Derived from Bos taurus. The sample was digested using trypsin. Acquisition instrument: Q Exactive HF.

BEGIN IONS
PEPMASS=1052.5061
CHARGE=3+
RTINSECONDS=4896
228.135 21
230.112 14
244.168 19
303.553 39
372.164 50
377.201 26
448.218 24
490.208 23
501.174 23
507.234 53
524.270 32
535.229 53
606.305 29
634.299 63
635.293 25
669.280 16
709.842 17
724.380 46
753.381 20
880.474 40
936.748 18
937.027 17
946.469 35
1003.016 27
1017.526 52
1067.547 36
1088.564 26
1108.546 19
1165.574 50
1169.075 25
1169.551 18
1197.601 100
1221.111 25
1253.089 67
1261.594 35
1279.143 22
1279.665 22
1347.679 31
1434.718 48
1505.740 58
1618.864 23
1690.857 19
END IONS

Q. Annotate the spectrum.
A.
  1197.601 y25²⁺
  1253.089 y26-NH3²⁺
  634.299 b6
  1505.740 y15
  507.234 a5
  535.229 b5
  1017.526 y9
  372.164 b4
  1165.574 y25-CH4SO²⁺
  1434.718 y14
  724.380 y6
  880.474 y8
  1261.594 y26²⁺
  946.469 y19²⁺
  524.270 y4
  1347.679 y13
  606.305 a6
  1003.016 y20²⁺
  377.201 y3
  1088.564 y10
  1169.075 y24²⁺
  448.218 internal-GYVQ
  1618.864 y16
  228.135 internal-VQ
  753.381 y15²⁺

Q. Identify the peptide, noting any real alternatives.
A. GAWGYVQGGM(+15.99)GALSDAIASSATAHGVSIFTEK - very strong, 99%